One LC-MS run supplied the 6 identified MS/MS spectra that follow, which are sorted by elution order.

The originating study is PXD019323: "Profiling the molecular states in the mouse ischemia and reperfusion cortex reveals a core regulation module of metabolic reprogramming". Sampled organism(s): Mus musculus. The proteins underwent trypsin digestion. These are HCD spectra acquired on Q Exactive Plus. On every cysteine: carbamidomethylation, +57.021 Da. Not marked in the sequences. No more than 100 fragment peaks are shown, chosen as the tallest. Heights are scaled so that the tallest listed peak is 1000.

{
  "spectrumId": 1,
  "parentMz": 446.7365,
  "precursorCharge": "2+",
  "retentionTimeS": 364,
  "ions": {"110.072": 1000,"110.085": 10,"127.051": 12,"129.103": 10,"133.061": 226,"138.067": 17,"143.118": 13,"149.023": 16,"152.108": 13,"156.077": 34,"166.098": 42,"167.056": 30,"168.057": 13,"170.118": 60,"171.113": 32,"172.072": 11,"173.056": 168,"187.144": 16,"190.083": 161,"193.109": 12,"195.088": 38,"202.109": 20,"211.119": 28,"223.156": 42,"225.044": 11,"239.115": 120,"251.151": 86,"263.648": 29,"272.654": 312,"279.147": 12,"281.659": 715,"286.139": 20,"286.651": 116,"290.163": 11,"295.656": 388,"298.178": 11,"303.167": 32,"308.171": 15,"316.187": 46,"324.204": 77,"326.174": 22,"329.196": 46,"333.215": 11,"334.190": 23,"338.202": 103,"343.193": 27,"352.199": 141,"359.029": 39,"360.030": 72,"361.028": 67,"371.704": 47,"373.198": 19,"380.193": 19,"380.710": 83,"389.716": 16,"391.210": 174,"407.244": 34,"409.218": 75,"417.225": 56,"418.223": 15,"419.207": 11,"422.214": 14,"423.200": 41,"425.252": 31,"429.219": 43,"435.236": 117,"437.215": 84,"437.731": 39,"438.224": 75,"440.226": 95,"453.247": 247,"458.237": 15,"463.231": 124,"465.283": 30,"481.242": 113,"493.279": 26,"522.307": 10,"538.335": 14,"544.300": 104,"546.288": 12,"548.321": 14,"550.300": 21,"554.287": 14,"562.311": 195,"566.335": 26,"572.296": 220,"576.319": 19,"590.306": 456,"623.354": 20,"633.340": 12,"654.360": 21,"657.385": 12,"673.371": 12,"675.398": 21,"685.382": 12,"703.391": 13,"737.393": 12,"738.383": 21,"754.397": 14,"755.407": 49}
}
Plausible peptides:
1. HTK[+86.0368]HLGN 90%
Formula: C38H61N13O12
Error: +2.4 ppm
Cleavages seen: 6 of 6
From protein: Acyl-coenzyme A thioesterase 13 (Acot13, Q9CQR4)
Organism: Mus musculus
Measured neutral mass: 891.458 Da
Peak labels:
* 110.07 = Imm-H
* 133.06 = y1
* 143.12 = internal LG-CO
* 171.11 = internal LG
* 172.07 = y2-H2O
* 173.06 = y2-NH3
* 190.08 = y2
* 211.12 = a2
* 223.16 = internal HL-CO
* 239.12 = b2
* 251.15 = internal HL
* 286.14 = y3-NH3
* 286.65 = b4-H2O 2+
* 295.66 = b4 2+
* 298.18 = internal TK[+86.0368]-H2O
* 303.17 = y3
* 308.17 = internal HLG
* 316.19 = internal TK[+86.0368]
* 343.19 = b5-H2O 2+
* 352.20 = b5 2+
* 371.70 = b6-H2O 2+
* 380.71 = b6 2+
* 422.21 = y4-H2O
* 423.20 = y4-NH3
* 425.25 = a3
* 435.24 = b3-H2O
* 437.73 = p-H2O 2+
* 438.22 = p-NH3 2+
* 440.23 = y4
* 453.25 = b3
* 465.28 = internal K[+86.0368]HL
* 522.31 = internal K[+86.0368]HLG
* 562.31 = a4
* 566.34 = internal TK[+86.0368]HL
* 572.30 = b4-H2O
* 590.31 = b4
* 654.36 = y5
* 675.40 = a5
* 685.38 = b5-H2O
* 703.39 = b5
* 737.39 = y6-H2O
* 738.38 = y6-NH3
* 755.41 = y6

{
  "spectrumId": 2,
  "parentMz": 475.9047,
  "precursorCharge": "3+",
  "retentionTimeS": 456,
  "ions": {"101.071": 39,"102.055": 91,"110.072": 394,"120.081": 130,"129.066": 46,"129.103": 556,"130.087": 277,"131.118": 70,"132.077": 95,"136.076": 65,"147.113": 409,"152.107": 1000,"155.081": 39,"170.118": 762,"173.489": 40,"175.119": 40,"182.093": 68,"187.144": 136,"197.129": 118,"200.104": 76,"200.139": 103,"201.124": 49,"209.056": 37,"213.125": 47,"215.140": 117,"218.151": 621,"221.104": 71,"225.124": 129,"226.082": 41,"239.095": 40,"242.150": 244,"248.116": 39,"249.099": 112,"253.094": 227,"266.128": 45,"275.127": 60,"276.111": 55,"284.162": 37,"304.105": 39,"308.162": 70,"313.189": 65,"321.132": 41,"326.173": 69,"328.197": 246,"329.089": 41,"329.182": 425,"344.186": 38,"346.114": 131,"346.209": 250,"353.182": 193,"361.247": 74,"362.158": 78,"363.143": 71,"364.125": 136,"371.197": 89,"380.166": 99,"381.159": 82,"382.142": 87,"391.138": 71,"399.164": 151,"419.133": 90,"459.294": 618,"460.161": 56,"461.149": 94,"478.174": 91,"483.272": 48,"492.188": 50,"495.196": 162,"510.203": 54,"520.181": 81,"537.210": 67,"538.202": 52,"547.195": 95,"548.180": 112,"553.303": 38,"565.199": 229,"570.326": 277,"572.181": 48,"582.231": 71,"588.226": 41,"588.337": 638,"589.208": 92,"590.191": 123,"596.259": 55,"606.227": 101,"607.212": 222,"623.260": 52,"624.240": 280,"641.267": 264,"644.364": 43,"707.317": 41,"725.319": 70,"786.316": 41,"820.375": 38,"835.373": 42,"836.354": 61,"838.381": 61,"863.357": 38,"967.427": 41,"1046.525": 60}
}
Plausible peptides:
1. NQHDEK[+86.0368]ELQAK 85%
2. anything else 15%
Formula: C59H96N18O23
Error: +1.9 ppm
Cleavages seen: 8 of 10
From protein: Microtubule-associated protein 2 (Map2, P20357)
Organism: Mus musculus
Measured neutral mass: 1424.692 Da
Peak labels:
* 101.07 = Imm-Q
* 102.06 = Imm-E
* 110.07 = Imm-H
* 129.10 = y1-H2O
* 130.09 = y1-NH3
* 147.11 = y1
* 200.14 = y2-H2O
* 201.12 = y2-NH3
* 218.15 = y2
* 226.08 = b2-NH3
* 239.10 = b4-H2O 2+
* 313.19 = internal LQA
* 328.20 = y3-H2O
* 329.18 = y3-NH3
* 346.21 = y3
* 353.18 = internal ELQ-H2O
* 362.16 = b3-H2O
* 363.14 = b3-NH3
* 371.20 = internal ELQ
* 380.17 = b3
* 459.29 = y4
* 478.17 = b4-NH3
* 495.20 = b4
* 570.33 = y5-H2O
* 588.34 = y5
* 606.23 = b5-H2O
* 607.21 = b5-NH3
* 624.24 = b5

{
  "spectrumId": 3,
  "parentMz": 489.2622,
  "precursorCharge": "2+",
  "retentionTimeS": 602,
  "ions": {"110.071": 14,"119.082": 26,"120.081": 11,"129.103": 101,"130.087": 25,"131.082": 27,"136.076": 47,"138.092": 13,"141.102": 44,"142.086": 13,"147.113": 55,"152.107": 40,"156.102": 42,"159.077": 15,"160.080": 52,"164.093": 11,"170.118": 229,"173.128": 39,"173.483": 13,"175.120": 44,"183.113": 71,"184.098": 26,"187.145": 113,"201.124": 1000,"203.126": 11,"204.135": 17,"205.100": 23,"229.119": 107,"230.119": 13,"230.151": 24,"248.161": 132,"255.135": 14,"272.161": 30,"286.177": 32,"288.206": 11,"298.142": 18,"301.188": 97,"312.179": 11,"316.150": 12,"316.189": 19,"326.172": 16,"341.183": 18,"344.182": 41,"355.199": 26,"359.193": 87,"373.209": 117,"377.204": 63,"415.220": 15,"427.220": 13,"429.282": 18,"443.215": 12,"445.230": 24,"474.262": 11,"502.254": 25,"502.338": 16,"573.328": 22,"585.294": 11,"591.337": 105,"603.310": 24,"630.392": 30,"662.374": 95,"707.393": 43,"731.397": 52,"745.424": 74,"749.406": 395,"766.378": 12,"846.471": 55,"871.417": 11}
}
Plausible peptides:
1. DLSAK[+86.0368]ETK 90%
Formula: C41H72N10O17
Error: +2.2 ppm
Cleavages seen: 6 of 7
From protein: Parvalbumin alpha (Pvalb, P32848)
Organism: Mus musculus
Measured neutral mass: 976.510 Da
Peak labels:
* 129.10 = y1-H2O
* 130.09 = y1-NH3
* 131.08 = internal SA-CO
* 147.11 = y1
* 159.08 = internal SA
* 201.12 = a2
* 229.12 = b2
* 230.15 = y2-H2O
* 248.16 = y2
* 272.16 = internal LSA
* 286.18 = internal AK[+86.0368]
* 298.14 = b3-H2O
* 316.15 = b3
* 316.19 = internal K[+86.0368]E-CO
* 326.17 = internal K[+86.0368]E-H2O
* 344.18 = internal K[+86.0368]E
* 355.20 = internal SAK[+86.0368]-H2O
* 359.19 = y3-H2O
* 373.21 = internal SAK[+86.0368]
* 377.20 = y3
* 415.22 = internal AK[+86.0368]E
* 427.22 = internal K[+86.0368]ET-H2O
* 445.23 = internal K[+86.0368]ET
* 502.25 = internal SAK[+86.0368]E
* 573.33 = y4-H2O
* 591.34 = y4
* 662.37 = y5
* 731.40 = y6-H2O
* 749.41 = y6

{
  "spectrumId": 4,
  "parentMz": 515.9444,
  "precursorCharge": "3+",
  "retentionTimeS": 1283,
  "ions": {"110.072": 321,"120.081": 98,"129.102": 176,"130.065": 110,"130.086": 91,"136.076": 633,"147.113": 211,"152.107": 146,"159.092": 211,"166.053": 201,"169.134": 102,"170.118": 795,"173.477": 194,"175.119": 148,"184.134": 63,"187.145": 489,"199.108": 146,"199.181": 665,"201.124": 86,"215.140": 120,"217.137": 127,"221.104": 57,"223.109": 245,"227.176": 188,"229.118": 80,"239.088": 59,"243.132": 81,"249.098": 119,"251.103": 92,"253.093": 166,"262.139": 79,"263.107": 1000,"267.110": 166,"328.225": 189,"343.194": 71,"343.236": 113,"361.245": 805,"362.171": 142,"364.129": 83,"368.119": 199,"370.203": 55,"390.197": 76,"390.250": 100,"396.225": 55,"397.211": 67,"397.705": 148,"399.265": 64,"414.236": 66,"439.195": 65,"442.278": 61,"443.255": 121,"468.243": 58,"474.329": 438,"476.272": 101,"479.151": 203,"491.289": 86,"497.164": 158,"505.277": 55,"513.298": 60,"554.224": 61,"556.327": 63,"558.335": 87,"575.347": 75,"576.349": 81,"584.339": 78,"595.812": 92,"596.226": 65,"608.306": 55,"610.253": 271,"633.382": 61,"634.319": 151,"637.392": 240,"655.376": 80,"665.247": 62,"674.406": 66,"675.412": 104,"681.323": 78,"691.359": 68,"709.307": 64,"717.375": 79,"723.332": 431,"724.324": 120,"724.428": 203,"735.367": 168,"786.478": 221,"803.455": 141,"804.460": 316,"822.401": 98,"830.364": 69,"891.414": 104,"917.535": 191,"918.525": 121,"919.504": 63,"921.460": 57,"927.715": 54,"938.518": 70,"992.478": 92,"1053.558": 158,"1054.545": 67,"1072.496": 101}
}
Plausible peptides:
1. ILEHDDVSYLK[+86.0368]K 90%
Formula: C70H112N16O23
Error: +1.8 ppm
Cleavages seen: 10 of 11
From protein: Ganglioside-induced differentiation-associated protein 1-like 1 (Gdap1l1, Q8VE33)
Organism: Mus musculus
Measured neutral mass: 1544.811 Da
Peak labels:
* 110.07 = Imm-H
* 129.10 = y1-H2O
* 130.09 = y1-NH3
* 136.08 = Imm-Y
* 147.11 = y1
* 199.18 = a2
* 227.18 = b2
* 328.23 = a3
* 343.24 = y2-H2O
* 361.25 = y2
* 362.17 = b6 2+
* 368.12 = internal HDD
* 474.33 = y3
* 491.29 = internal YLK[+86.0368]
* 497.16 = internal EHDD
* 595.81 = y9 2+
* 608.31 = b5
* 637.39 = y4
* 691.36 = b11-H2O 2+
* 723.33 = b6
* 724.43 = y5
* 822.40 = b7
* 891.41 = b8-H2O
* 938.52 = y7
* 1053.56 = y8
* 1072.50 = b9

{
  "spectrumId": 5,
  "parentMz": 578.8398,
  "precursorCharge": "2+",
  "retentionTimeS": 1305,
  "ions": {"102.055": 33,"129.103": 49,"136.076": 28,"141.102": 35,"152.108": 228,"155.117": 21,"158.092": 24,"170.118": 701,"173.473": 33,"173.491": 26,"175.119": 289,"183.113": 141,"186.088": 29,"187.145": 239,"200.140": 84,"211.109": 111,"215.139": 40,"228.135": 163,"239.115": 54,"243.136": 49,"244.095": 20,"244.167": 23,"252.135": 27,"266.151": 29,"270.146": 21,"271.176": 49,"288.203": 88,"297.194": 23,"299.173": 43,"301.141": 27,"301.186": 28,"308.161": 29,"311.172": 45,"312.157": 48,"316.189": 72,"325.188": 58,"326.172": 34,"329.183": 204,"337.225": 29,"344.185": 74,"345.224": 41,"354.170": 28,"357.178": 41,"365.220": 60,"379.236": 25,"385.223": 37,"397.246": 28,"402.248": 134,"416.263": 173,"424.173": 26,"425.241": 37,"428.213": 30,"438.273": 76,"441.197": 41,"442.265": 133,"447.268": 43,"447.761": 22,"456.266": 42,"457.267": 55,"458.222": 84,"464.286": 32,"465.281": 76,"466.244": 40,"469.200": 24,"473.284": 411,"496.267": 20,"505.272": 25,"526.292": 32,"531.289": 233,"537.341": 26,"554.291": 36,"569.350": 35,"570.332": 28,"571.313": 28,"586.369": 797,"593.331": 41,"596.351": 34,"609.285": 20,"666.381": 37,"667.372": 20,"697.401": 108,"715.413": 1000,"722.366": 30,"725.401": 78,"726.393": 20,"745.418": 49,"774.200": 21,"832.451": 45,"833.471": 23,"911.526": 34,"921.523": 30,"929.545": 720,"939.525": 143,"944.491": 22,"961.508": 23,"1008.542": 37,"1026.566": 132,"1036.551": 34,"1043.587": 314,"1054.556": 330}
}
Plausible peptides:
1. INK[+86.0368]ELANIR 90%
Formula: C50H89N15O16
Error: +3.3 ppm
Cleavages seen: 8 of 8
Measured neutral mass: 1155.665 Da
Peak labels:
* 102.06 = Imm-E
* 158.09 = y1-NH3
* 175.12 = y1
* 186.09 = internal AN
* 200.14 = a2
* 211.11 = b2-NH3
* 215.14 = internal EL-CO
* 228.14 = b2
* 243.14 = internal EL
* 271.18 = y2-NH3
* 288.20 = y2
* 299.17 = internal LAN
* 301.19 = internal NK[+86.0368]-CO
* 316.19 = internal K[+86.0368]E-CO
* 326.17 = internal K[+86.0368]E-H2O
* 329.18 = internal NK[+86.0368]
* 344.19 = internal K[+86.0368]E
* 385.22 = y3-NH3
* 402.25 = y3
* 425.24 = b3-NH3
* 428.21 = internal ELAN
* 442.27 = b3
* 456.27 = y7-H2O 2+
* 457.27 = internal K[+86.0368]EL
* 473.28 = y4
* 570.33 = p-NH3 2+
* 571.31 = b4
* 586.37 = y5
* 666.38 = b5-H2O
* 667.37 = b5-NH3
* 697.40 = y6-H2O
* 715.41 = y6
* 911.53 = y7-H2O
* 929.55 = y7
* 1026.57 = y8-NH3
* 1043.59 = y8

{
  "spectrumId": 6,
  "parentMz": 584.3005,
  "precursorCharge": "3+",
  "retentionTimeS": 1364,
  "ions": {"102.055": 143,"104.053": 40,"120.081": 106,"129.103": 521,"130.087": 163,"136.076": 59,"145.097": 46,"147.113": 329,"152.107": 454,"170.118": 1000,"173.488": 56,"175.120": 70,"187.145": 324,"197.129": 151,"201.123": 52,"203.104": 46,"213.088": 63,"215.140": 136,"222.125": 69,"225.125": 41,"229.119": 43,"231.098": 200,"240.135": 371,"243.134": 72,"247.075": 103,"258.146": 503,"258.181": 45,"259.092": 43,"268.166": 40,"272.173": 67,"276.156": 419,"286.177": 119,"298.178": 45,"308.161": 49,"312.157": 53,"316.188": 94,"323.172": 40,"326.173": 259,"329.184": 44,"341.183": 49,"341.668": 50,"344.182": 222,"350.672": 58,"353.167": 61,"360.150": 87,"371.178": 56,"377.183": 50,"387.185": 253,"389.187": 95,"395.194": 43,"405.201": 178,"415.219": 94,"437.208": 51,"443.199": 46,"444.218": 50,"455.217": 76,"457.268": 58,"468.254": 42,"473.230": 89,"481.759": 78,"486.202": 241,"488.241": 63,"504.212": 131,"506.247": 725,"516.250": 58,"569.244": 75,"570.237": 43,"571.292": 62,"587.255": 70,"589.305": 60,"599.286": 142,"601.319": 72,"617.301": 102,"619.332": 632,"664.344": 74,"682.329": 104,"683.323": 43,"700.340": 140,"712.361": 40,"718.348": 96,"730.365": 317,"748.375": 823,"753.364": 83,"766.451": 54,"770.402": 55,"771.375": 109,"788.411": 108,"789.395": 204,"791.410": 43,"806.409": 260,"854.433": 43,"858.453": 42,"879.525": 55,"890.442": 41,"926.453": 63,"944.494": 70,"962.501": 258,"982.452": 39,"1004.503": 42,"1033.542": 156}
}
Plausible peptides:
1. EKMDLTAK[+86.0368]ELTEEK 90%
Formula: C74H127N17O29S
Error: +5.2 ppm
Cleavages seen: 12 of 13
From protein: Malate dehydrogenase, cytoplasmic (Mdh1, P14152)
Organism: Mus musculus
Measured neutral mass: 1749.880 Da
Peak labels:
* 102.06 = a1
* 104.05 = Imm-M
* 129.10 = y1-H2O
* 130.09 = y1-NH3
* 147.11 = y1
* 187.15 = internal LT-CO
* 197.13 = internal LT-H2O
* 201.12 = internal DL-CO
* 203.10 = y3 2+
* 213.09 = internal TE-H2O
* 215.14 = internal LT
* 225.13 = internal EL-H2O
* 229.12 = internal DL
* 231.10 = internal TE
* 240.14 = b2-H2O
* 243.13 = internal EL
* 247.08 = internal MD
* 258.15 = b2
* 258.18 = internal AK[+86.0368]-CO
* 259.09 = internal EE
* 276.16 = y2
* 286.18 = internal AK[+86.0368]
* 316.19 = internal K[+86.0368]E-CO
* 326.17 = internal K[+86.0368]E-H2O
* 344.18 = internal K[+86.0368]E
* 350.67 = b6-H2O 2+
* 371.18 = b3-H2O
* 387.19 = y3-H2O
* 389.19 = b3
* 395.19 = b7 2+
* 405.20 = y3
* 415.22 = internal AK[+86.0368]E
* 457.27 = internal K[+86.0368]EL
* 473.23 = internal ELTE
* 481.76 = y7 2+
* 486.20 = b4-H2O
* 488.24 = y4-H2O
* 504.21 = b4
* 506.25 = y4
* 589.31 = a5
* 599.29 = b5-H2O
* 601.32 = y5-H2O
* 617.30 = b5
* 619.33 = y5
* 700.34 = b6-H2O
* 718.35 = b6
* 730.37 = y6-H2O
* 748.38 = y6
* 771.38 = b7-H2O
* 789.40 = b7
* 944.49 = y7-H2O
* 962.50 = y7
* 1033.54 = y8